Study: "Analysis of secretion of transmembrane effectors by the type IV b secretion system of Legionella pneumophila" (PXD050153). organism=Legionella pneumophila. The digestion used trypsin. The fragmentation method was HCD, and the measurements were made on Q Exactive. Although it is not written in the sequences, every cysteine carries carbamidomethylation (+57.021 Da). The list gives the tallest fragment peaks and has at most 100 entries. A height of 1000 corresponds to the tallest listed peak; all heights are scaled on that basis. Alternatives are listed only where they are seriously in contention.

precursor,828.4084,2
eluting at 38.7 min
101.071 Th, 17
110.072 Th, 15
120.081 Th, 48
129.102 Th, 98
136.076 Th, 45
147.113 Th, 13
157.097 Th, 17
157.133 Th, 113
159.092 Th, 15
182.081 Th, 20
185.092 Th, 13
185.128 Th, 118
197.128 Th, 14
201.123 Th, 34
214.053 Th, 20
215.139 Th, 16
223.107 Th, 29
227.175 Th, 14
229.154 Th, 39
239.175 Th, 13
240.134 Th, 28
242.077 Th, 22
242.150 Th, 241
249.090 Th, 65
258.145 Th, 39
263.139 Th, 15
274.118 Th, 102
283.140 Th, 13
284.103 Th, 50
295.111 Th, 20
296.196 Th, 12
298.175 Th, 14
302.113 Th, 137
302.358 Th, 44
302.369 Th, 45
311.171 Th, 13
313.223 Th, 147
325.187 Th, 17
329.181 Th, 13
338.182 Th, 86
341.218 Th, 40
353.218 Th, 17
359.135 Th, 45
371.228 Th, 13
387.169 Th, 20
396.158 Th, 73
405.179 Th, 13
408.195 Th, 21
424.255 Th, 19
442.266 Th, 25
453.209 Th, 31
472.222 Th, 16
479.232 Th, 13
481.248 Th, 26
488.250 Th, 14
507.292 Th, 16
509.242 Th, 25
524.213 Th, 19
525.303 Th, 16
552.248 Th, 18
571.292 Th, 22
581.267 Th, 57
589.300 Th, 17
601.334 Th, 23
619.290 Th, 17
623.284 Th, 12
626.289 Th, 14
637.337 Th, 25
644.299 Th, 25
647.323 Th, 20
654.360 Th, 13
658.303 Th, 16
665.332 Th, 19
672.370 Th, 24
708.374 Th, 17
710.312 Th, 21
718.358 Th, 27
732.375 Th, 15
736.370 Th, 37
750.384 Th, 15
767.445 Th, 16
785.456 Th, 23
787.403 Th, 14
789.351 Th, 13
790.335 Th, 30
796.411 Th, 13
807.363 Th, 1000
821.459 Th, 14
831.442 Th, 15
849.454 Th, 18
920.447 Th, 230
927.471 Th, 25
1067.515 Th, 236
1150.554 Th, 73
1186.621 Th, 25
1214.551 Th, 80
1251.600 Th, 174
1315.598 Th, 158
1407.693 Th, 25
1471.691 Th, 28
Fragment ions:
182.081 → y(1)
338.182 → y(2)
453.209 → y(3)
581.267 → y(4)
710.312 → y(5)
807.363 → y(6)
920.447 → y(7)
1067.515 → y(8)
1214.551 → y(9)
1315.598 → y(10)
658.303 → y(10)(2+)
1471.691 → y(12)
185.128 → b(2)
242.150 → b(3)
341.218 → b(4)
442.266 → b(5)
589.300 → b(6)
736.370 → b(7)
849.454 → b(8)
789.351 → y(6)-H2O
790.335 → y(6)-NH3
1150.554 → y(9)-CH4SO
1251.600 → y(10)-CH4SO
1407.693 → y(12)-CH4SO
424.255 → b(5)-H2O
525.303 → b(6)-CH4SO
571.292 → b(6)-H2O
672.370 → b(7)-CH4SO
718.358 → b(7)-H2O
785.456 → b(8)-CH4SO
831.442 → b(8)-H2O
157.133 → a(2)
313.223 → a(4)
708.374 → a(7)
821.459 → a(8)
796.411 → prec-CH4SO(2+)
129.102 → int. GV-CO
157.097 → int. GV
201.123 → int. VT
240.134 → int. GVT-H2O
249.090 → int. TM(ox)
258.145 → int. GVT
295.111 → int. M(ox)F
371.228 → int. LGVT
396.158 → int. TM(ox)F
405.179 → int. GVTM(ox)
408.195 → int. M(ox)FL
509.242 → int. TM(ox)FL
626.289 → int. PEQDR
101.071 → Imm-Q
120.081 → Imm-F
136.076 → Imm-Y
Proposed peptide: ALGVTM(ox)FLPEQDRY - 99%
Elemental formula: C74H114N18O23S
Monoisotopic mass: 1654.8025 Da
Matched intensity: 77%
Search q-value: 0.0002
Protein match: ATP-dependent zinc metalloprotease FtsH (ftsH, A0AAN5T7W4)
Residues: 446-459
Organism: Legionella pneumophila
Observed mass: 1654.802 Da
Specificity: one end was not made by the enzyme
Residues the ladder does not order: A1-L2